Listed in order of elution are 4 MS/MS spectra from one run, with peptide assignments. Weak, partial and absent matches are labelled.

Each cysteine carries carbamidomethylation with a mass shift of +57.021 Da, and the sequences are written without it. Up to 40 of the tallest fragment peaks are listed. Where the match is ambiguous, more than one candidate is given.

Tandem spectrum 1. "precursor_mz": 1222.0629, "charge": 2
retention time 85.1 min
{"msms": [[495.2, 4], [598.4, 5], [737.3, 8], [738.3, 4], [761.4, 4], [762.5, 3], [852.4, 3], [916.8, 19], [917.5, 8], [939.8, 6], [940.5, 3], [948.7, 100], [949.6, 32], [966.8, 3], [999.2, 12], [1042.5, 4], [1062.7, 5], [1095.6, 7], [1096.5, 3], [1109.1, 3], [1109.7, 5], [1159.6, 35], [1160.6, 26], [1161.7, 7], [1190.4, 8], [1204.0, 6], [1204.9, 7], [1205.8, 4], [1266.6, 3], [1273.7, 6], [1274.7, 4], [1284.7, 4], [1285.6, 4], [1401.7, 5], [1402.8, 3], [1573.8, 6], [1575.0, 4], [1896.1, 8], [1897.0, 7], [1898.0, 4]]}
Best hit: EPGYTPPGAGN[Deamidated]QNPPGM[Oxidation]YPVTGPK 55%; or EPGYTPPGAGN[Deamidated]QNPP[Oxidation]GMYPVTGPK 20%; or EPGYTPPGAGNQN[Deamidated]PPGM[Oxidation]YPVTGPK 10%
These differ only in where the modification sits.
Protein match: Lipoma-preferred partner (LPP, Q93052) | Protein's organism: Homo sapiens
Explained peaks under the best match: 598.4 y6 | 761.4 y7 | 1062.7 y10 | 1159.6 y11 | 1273.7 y12 | 1401.7 y13 | 1573.8 y15 | 1896.1 y19 | 948.7 y19^2 | 999.2 y20^2 | 1109.1 y22^2 | 1042.5 b11 | 1284.7 b13 | 852.4 b9-H2O | 1266.6 b13-H2O | 762.5 y7 13C | 1160.6 y11 13C | 1274.7 y12 13C | 1285.6 b13 13C | 1402.8 y13 13C | 1575.0 y15 13C | 1897.0 y19 13C

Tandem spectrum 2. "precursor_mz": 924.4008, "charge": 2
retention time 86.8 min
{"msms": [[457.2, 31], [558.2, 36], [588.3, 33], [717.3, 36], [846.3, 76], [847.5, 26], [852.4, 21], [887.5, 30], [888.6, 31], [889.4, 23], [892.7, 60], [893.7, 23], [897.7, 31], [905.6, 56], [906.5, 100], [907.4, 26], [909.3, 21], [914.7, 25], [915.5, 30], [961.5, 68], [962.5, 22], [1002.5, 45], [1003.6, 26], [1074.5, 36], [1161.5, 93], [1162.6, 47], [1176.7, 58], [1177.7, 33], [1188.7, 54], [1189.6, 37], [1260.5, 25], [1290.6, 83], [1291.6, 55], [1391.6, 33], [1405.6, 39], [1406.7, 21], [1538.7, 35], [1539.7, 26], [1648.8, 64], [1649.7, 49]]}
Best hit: AKDQN[Deamidated]ESLDEEMFYK 98%
Elemental formula: C79H118N18O31S | Protein match: Fermitin family homolog 2 (FERMT2, Q96AC1) | Protein's organism: Homo sapiens | Residues whose order the peaks leave open: A1-K2, D3-Q4, Y14-K15
Explained peaks: 457.2 y3 | 588.3 y4 | 717.3 y5 | 846.3 y6 | 961.5 y7 | 1074.5 y8 | 1161.5 y9 | 1290.6 y10 | 1405.6 y11 | 1648.8 y13 | 558.2 b5 | 887.5 b8 | 1002.5 b9 | 1260.5 b11 | 1391.6 b12 | 1538.7 b13 | 915.5 parent-H2O^2 | 847.5 y6 13C | 962.5 y7 13C | 1003.6 b9 13C | 1162.6 y9 13C | 1291.6 y10 13C | 1406.7 y11 13C | 1539.7 b13 13C | 1649.7 y13 13C

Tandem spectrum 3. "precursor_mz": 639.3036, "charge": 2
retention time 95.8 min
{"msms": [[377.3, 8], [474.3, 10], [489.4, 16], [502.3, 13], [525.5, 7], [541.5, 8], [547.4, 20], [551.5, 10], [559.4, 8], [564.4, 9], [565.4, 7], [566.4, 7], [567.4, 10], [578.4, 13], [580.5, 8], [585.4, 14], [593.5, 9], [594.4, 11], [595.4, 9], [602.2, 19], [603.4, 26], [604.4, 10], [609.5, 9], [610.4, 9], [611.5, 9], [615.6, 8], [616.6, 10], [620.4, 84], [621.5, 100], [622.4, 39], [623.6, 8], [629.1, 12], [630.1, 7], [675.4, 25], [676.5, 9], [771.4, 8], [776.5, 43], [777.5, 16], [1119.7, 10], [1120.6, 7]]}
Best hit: SAS[Formyl]DLTWDNLK 40%; or [Formyl]-SASDLTWDNLK 40%; or S[Formyl]ASDLTWDNLK 5%
These differ only in where the modification sits.
Protein match: Serotransferrin (TF, P02787) | Protein's organism: Homo sapiens
Explained peaks under the best match: 489.4 y4 | 675.4 y5 | 776.5 y6 | 1119.7 y9 | 502.3 b5 | 603.4 b6 | 585.4 b6-H2O | 771.4 b7-H2O | 474.3 a5 | 604.4 b6 13C | 676.5 y5 13C | 777.5 y6 13C | 1120.6 y9 13C

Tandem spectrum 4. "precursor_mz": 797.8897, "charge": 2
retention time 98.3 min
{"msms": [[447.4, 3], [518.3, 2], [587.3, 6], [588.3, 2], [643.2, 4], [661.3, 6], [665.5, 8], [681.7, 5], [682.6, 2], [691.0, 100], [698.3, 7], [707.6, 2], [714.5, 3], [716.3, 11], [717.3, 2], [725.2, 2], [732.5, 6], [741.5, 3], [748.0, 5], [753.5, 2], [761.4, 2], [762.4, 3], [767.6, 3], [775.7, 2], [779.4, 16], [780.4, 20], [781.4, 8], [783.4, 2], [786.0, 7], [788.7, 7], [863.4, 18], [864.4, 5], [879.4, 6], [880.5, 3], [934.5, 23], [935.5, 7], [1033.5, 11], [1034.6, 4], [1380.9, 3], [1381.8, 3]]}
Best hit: ITPSYVAFT[Formyl]PEGER 90%
Elemental formula: C72H107N17O24 | Protein match: Endoplasmic reticulum chaperone BiP (HSPA5, P11021) | Protein's organism: Homo sapiens | Residues whose order the peaks leave open: P3-Y5, P10-R14
Explained peaks: 587.3 y5 | 716.3 y6 | 863.4 y7 | 934.5 y8 | 1033.5 y9 | 691.0 y12^2 | 741.5 y13^2 | 661.3 b6 | 732.5 b7 | 879.4 b8 | 698.3 y6-H2O | 714.5 b7-H2O | 588.3 y5 13C | 717.3 y6 13C | 864.4 y7 13C | 880.5 b8 13C | 935.5 y8 13C | 1034.6 y9 13C

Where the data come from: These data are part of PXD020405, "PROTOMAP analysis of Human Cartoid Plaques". Source organism: Homo sapiens. 100 µg protein extract separated on 10% SDS-PAGE; each lane cut into 22 bands, in-gel trypsin digestion; label-free LC-MS/MS on LTQ or LTQ Orbitrap Velos. Recorded for this sample: material: carotid atherosclerotic plaque tissue; clinical group: carotid atherosclerosis; method: SDS-PAGE in-gel tryptic digest, label-free LC-MS/MS; fraction: gel band 7. The digestion used trypsin. Fragmentation used: CID. Fragment tolerance: 0.5 m/z.